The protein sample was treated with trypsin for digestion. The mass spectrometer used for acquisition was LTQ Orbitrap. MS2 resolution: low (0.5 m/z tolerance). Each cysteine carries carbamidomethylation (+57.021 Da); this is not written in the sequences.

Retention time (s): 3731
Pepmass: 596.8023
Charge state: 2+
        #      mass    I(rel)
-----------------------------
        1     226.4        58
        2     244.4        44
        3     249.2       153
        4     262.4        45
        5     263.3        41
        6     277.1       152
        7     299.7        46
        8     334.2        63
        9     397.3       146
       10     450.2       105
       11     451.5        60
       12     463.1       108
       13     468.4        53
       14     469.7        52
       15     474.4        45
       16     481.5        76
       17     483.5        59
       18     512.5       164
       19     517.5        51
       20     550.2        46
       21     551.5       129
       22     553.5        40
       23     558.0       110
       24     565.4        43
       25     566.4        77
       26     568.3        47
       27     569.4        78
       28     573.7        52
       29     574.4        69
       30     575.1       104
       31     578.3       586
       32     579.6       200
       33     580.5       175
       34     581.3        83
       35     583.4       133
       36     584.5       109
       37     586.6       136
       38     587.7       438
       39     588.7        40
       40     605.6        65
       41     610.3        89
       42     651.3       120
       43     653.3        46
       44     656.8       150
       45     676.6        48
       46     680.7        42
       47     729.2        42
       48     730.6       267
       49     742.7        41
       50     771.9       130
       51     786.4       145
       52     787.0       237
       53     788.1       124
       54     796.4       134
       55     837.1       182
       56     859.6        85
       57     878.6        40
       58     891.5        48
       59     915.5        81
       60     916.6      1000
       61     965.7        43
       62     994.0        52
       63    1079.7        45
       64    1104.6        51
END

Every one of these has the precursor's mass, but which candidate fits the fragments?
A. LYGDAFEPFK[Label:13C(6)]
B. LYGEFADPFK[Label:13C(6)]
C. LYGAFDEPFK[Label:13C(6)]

It's B: LYGEFADPFK[Label:13C(6)]. Ion types: b and y; matched: 8 for A, 13 for B and 9 for C.

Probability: 0.99
Peak assignments:
| m/z | ion |
|---|---|
| 397.3 | y3 |
| 512.5 | y4 |
| 583.4 | y5 |
| 730.6 | y6 |
| 859.6 | y7 |
| 916.6 | y8 |
| 1079.7 | y9 |
| 277.1 | b2 |
| 334.2 | b3 |
| 463.1 | b4 |
| 610.3 | b5 |
| 796.4 | b7 |
| 565.4 | y5-H2O |
| 566.4 | y5-NH3 |
| 249.2 | a2 |
| 587.7 | precursor-H2O 2+ |